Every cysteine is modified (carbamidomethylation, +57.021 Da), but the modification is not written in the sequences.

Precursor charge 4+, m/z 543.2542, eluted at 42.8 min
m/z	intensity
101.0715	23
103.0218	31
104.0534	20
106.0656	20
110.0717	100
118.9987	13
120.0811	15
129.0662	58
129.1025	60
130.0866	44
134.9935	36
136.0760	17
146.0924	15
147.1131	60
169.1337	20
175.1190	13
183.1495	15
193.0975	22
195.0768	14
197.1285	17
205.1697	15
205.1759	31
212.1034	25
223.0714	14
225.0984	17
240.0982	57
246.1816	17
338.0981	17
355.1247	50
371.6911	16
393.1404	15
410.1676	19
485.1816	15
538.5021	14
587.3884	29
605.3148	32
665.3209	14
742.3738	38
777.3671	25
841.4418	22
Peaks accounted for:
  101.07 a1
  104.05 imm(M)
  110.07 imm(H)
  129.10 y1-H2O
  130.09 y1-NH3
  147.11 y1
  225.10 int SH
  240.10 b2-NH3
  246.18 y2
  355.12 b3-NH3
  371.69 y6^2
  485.18 b4-H2O
  538.50 precursor-H2O^4
  605.31 y5
  665.32 y11^2
  742.37 y6
  777.37 y13^2
  841.44 y7
Candidate sequences:
- QQDMISHDELMVHEETVK isolated at M+1: strong
Modifications: none
Calculated monoisotopic mass: 2167.9878 Da
Share of listed intensity explained: 57%
Bond coverage: 7 of 17
Protein match: Zinc finger protein 148 (ZNF148, Q9UQR1)
Observed mass: 2168.988 Da (M+1 peak)
Order not fixed by the main ion series: Q1-I5, S6-H7, D8-M11, E14-T16

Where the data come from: The sample is from Homo sapiens. Sample details: strain: U2OS; material: cells; method: Q Exactive HF. Digestion: trypsin. How were the ions fragmented? By HCD.